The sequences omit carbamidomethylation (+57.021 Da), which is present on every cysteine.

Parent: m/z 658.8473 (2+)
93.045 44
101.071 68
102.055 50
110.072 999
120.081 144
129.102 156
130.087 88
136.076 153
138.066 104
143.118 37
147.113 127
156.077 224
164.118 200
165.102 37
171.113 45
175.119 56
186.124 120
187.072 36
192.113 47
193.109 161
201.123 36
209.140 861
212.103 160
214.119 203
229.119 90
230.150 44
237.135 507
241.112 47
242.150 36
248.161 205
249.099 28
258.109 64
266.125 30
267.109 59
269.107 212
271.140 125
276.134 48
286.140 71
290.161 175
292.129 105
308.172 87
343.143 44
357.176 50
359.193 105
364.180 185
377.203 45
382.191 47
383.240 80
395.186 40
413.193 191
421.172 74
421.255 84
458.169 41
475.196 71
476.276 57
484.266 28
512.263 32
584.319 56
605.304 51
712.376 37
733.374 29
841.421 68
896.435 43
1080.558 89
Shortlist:
  HVALYQEVETK [firm, 99%]
Mods: none; Formula: C59H93N15O19; Theoretical neutral mass: 1315.6772 Da; Mass error: +2.1 ppm; Intensity explained: 61%; Cleavages seen: 9 of 10; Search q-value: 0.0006; Protein match: Fumarate hydratase class II (fumC, P64172); Protein's organism: Staphylococcus aureus; Measured neutral mass: 1315.680 Da; Termini: one end was not made by the enzyme; Order taken from the database: H1-V2
Peak assignments:
ion	m/z
imm(Q)	101.071
imm(E)	102.055
imm(H)	110.072
y1-H2O	129.102
y1-NH3	130.087
imm(Y)	136.076
int VA-CO	143.118
y1	147.113
int VA	171.113
int EV-CO	201.123
a2	209.140
int EV	229.119
y2-H2O	230.150
b2	237.135
y2	248.161
int QE	258.109
b3-H2O	290.161
int YQ	292.129
b3	308.172
int QEV	357.176
y3-H2O	359.193
y3	377.203
int YQE	421.172
b4	421.255
y4	476.276
b5	584.319
b6	712.376
y6	733.374
b7	841.421
y7	896.435
y9	1080.558

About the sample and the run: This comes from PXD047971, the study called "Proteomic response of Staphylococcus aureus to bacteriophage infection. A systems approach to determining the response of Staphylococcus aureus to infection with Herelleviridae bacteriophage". The sample originates from Staphylococcus aureus. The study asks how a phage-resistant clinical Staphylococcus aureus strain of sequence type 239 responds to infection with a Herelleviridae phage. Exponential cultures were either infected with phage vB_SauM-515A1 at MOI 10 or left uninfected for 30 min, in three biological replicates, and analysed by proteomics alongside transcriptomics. The sample: strain: SA191REV (sequence type 239); material: cells; medium: LB. Proteolysis: trypsin. Tandem mass spectra were obtained on Q Exactive HF.